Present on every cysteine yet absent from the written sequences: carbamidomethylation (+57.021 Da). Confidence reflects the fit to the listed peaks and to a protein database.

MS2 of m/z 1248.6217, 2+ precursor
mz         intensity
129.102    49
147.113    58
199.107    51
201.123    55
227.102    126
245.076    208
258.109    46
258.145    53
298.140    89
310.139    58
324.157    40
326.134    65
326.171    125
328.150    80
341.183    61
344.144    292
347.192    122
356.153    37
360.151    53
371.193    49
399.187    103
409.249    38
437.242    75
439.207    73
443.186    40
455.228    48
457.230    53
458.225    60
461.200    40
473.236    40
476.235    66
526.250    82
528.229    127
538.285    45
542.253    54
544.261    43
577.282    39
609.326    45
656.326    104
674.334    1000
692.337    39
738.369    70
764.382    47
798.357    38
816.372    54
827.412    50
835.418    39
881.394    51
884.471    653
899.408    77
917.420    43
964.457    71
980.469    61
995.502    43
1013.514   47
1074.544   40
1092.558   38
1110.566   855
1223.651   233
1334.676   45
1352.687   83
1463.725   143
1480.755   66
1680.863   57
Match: EDVLSSGQTVQELPEPLPTEAEK
Confidence: firm, 99%
Could also be: nothing close
Modifications: none
Chemical formula: C107H174N26O42
Calculated mass: 2495.2279 Da
Bonds covered: 17 of 22
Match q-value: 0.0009
Species: Spodoptera frugiperda
Order not shown by the fragments: E1-D2, S6-Q8, P16-L17, A21-E22
Assignments: 129.102 = y1-H2O | 147.113 = y1 | 199.107 = internal PT | 201.123 = internal LS | 227.102 = internal PE | 245.076 = b2 | 258.109 = internal QE | 258.145 = y2-H2O | 310.139 = internal PTE-H2O | 324.157 = internal PEP | 326.134 = b3-H2O | 328.150 = internal PTE | 344.144 = b3 | 347.192 = y3 | 360.151 = internal SSGQ | 371.193 = internal QEL | 399.187 = internal PTEA | 437.242 = internal LPEP | 457.230 = b4 | 458.225 = y4-H2O | 476.235 = y4 | 526.250 = b5-H2O | 528.229 = internal PTEAE | 538.285 = internal PLPTE | 544.261 = b5 | 577.282 = y5 | 609.326 = internal PLPTEA | 656.326 = y6-H2O | 674.334 = y6 | 798.357 = b8-H2O | 816.372 = b8 | 884.471 = y8 | 899.408 = b9-H2O | 917.420 = b9 | 995.502 = y9-H2O | 1013.514 = y9 | 1092.558 = y10-H2O | 1110.566 = y10 | 1223.651 = y11 | 1334.676 = y12-H2O | 1352.687 = y12 | 1463.725 = y13-NH3 | 1480.755 = y13 | 1680.863 = y15

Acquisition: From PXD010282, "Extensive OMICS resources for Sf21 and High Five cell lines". Organisms in this study: Spodoptera frugiperda and Trichoplusia ni. Recorded for this sample: strain: Sf21; material: cells; extract: tryptic peptides, high pH reversed-phase prefractionated; method: MaxQuant Andromeda peak list, HCD FTMS. Cleavage enzyme: trypsin. Fragment m/z values are singly charged equivalents where a charge could be assigned, and as recorded otherwise.